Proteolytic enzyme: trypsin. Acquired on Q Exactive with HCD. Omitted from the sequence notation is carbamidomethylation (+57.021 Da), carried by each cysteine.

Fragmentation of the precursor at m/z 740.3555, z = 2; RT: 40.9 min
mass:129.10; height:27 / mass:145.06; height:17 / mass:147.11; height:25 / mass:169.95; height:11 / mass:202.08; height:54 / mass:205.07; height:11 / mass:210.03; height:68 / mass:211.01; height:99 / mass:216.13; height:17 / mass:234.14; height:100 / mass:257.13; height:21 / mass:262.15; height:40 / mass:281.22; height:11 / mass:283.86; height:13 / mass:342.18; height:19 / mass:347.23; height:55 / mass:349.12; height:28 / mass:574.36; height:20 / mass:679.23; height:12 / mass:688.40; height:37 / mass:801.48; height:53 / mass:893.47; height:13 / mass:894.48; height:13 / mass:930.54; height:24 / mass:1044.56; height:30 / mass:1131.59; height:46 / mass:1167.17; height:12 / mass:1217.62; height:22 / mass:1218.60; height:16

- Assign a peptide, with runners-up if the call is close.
  SGGM(ox)SNELNNIISK [99%]

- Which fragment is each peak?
  129.10  y1-H2O
145.06  b2
147.11  y1
202.08  b3
205.07  int(GM(ox))
216.13  y2-H2O
234.14  y2
342.18  int(LNN)
347.23  y3
349.12  b4
574.36  y5
679.23  b7
688.40  y6
801.48  y7
930.54  y8
1044.56  y9
1131.59  y10

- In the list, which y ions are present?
  y1, y2, y3, y5, y6, y7, y8, y9 and y10.